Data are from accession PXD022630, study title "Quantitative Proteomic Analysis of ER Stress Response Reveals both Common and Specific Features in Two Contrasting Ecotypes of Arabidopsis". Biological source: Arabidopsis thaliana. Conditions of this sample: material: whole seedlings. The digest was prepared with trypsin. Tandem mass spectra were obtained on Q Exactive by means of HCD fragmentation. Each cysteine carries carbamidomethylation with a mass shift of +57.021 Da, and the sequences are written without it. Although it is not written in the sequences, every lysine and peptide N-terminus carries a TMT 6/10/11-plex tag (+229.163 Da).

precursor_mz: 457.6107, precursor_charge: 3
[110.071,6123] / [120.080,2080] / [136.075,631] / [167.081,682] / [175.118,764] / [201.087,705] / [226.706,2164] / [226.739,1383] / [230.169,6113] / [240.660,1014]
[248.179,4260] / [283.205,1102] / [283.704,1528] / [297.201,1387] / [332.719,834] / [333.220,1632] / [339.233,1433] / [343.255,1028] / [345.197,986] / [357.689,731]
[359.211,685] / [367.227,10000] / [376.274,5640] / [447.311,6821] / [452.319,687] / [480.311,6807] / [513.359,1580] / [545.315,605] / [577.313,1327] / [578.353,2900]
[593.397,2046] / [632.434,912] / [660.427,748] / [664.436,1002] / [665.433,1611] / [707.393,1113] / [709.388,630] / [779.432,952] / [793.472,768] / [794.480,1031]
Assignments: {"376.274": "y1 +K", "447.311": "y2 +A", "578.353": "y3 +M", "707.393": "y4 +E", "367.227": "b1 +H", "480.311": "b2 +I", "240.660": "b2++", "593.397": "b3 +L", "297.201": "b3++", "664.436": "b4 +A", "332.719": "b4++", "793.472": "b5 +E", "345.197": "y4-H2O++", "339.233": "a1", "452.319": "a2", "201.087": "int(AE)", "110.071": "imm H", "230.169": "tag ion"}
Potential peptides:
1) HILAEMAK: 99%
Modified residues: only the fixed ones
Molecular formula: C56[13C]8H109N13[15N]2O15S
Calculated mass: 1369.8157 Da
Error: -4.0 ppm
Intensity explained: 67%
Cleavages seen: 7 of 7
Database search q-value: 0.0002
Observed mass: 1369.810 Da
Order not shown by the fragments: none